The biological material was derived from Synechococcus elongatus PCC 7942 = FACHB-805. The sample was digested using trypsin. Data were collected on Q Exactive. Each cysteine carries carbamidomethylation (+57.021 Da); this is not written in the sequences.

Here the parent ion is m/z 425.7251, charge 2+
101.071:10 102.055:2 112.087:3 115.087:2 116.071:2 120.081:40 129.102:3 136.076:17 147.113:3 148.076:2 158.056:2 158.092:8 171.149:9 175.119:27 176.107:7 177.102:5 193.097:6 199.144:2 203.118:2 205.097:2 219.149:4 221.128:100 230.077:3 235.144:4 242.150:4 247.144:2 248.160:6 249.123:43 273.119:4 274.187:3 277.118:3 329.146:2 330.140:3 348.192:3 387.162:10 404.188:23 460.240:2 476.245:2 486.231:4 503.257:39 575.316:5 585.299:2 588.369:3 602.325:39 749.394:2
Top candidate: TFVVGGDR (confident)
Modifications: none
Chemical formula: C37H59N11O12
Theoretical neutral mass: 849.4345 Da
Precursor mass error: +1.4 ppm
Explained intensity: 79%
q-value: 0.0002
From protein: Allophycocyanin alpha chain (apcA, P06112)
Location: 28-35
Species: Synechococcus sp.
Order not fixed by the main ion series: G5-D7
Annotated peaks: 112.087 imm. R-NH3, 120.081 imm. F, 158.092 y1-NH3, 171.149 internal VV-CO, 175.119 y1, 199.144 internal VV, 219.149 internal FV-CO, 221.128 a2, 230.077 internal GGD, 247.144 internal FV, 249.123 b2, 273.119 y2-NH3, 329.146 internal VGGD, 330.140 y3-NH3, 348.192 b3, 387.162 y4-NH3, 404.188 y4, 486.231 y5-NH3, 503.257 y5, 585.299 y6-NH3, 602.325 y6, 749.394 y7